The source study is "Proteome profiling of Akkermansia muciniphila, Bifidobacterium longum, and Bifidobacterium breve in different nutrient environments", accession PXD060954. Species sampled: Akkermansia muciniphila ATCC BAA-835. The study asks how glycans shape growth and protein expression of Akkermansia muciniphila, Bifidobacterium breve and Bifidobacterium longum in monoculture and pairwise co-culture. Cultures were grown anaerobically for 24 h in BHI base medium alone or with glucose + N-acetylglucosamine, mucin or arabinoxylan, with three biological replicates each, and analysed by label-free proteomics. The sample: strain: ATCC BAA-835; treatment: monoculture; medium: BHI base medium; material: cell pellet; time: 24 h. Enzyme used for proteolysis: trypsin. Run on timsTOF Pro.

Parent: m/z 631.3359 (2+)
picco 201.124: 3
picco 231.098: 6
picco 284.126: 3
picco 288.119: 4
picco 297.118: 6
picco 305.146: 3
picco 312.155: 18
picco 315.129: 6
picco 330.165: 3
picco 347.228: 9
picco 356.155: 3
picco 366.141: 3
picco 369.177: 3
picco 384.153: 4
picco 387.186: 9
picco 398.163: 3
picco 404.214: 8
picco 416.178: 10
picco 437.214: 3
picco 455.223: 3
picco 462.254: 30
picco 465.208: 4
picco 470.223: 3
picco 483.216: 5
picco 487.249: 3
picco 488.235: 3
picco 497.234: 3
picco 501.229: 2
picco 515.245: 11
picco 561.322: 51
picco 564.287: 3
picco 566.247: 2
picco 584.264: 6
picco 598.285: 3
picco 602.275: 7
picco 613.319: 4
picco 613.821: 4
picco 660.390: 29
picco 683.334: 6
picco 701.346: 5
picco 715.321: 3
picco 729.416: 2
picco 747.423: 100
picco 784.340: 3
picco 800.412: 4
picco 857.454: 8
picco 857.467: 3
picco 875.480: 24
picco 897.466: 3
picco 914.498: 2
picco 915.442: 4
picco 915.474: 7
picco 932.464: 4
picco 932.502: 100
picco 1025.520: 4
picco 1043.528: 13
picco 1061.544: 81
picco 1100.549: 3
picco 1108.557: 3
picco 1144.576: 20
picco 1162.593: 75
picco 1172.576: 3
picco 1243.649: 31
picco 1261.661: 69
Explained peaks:
m/z 201.124: b2
m/z 231.098: internal TE
m/z 288.119: internal TEG
m/z 297.118: internal EGQ-H2O
m/z 312.155: b3-H2O
m/z 315.129: internal EGQ
m/z 330.165: b3
m/z 347.228: y3
m/z 369.177: b4-H2O
m/z 387.186: b4
m/z 416.178: internal TEGQ
m/z 462.254: y4
m/z 487.249: a5
m/z 497.234: b5-H2O
m/z 515.245: b5
m/z 561.322: y5
m/z 584.264: b6-H2O
m/z 602.275: b6
m/z 660.390: y6
m/z 683.334: b7-H2O
m/z 701.346: b7
m/z 729.416: y7-H2O
m/z 747.423: y7
m/z 800.412: b8
m/z 857.467: y8-H2O
m/z 875.480: y8
m/z 914.498: y9-H2O
m/z 915.442: b9
m/z 915.474: y9-NH3
m/z 932.502: y9
m/z 1043.528: y10-H2O
m/z 1061.544: y10
m/z 1144.576: y11-H2O
m/z 1162.593: y11
m/z 1261.661: precursor
Suggested sequence: VTEGQSVVDSIK
Match probability: 0.99
Modified residues: none
Chemical formula: C53H92N14O21
Share of listed intensity explained: 85%
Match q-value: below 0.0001
Source protein: Peptidyl-prolyl cis-trans isomerase (Amuc_1026, B2UQW7)
Observed mass: 1260.657 Da
Stretches of unproven order: S10-K12